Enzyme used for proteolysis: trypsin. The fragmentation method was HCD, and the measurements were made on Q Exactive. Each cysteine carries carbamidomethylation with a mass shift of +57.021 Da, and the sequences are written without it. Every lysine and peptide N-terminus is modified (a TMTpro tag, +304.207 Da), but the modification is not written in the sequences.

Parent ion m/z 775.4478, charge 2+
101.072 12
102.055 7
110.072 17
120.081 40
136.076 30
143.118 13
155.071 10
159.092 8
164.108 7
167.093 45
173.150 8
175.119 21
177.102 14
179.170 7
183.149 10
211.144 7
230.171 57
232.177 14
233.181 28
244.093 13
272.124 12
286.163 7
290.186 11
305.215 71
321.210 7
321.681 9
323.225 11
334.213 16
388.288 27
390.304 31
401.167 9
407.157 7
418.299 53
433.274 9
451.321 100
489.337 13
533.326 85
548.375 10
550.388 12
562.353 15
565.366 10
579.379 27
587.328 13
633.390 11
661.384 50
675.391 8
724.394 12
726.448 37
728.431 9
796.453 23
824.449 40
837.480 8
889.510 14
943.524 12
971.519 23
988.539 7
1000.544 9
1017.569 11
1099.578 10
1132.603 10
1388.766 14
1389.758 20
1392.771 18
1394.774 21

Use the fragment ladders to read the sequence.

Since the precursor at m/z 775.4478 has charge 2+, its neutral mass is 1548.881 Da.

y ions: C-terminus first, starting mass water plus a proton (19.018):
y1 451.321: +432.303 = K(+304.21)
y2 579.379: +128.058 = Q
y3 726.448: +147.069 = F
y4 889.510: +163.062 = Y
y5 1017.569: +128.059 = Q
y6 1132.603: +115.034 = a gap consistent with D
The gap from the last y ion to the whole peptide (MH+) is 417.29, which corresponds to L/I with the terminal +304.21

b series from the N-terminal end, starting value H+ (1.007):
b1 418.299: +417.292 = L/I with the terminal +304.21
b2 533.326: +115.027 = a gap consistent with D
b3 661.384: +128.058 = Q
b4 824.449: +163.065 = Y
b5 971.519: +147.070 = F
b6 1099.578: +128.059 = Q
Whole peptide (MH+, less water) minus the last b ion: 432.30 = K(+304.21)

Putting the steps together: L{115.027}QYFQK. This is not a full sequence. L = Leu or Ile.

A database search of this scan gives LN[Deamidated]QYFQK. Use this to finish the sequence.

115.027 Da is N[Deamidated], whose residues add up to 115.027.
Peptide mass: 1548.880 Da (calculated).

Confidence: 0.99
Ions assigned:
y1	451.321
b2	533.326
whole tag	305.215
b1	418.299
b3	661.384
b4	824.449
imm. F	120.081
y3	726.448
a1	390.304
imm. Y	136.076
y2	579.379
b5	971.519
a4	796.453
y2-NH3	562.353
y4	889.510
int(N[Deamidated]Q)	244.093
a5	943.524
imm. Q	101.072
y5	1017.569
a3	633.390
y6	1132.603
b6	1099.578
y5-NH3	1000.544
int(N[Deamidated]QY)	407.157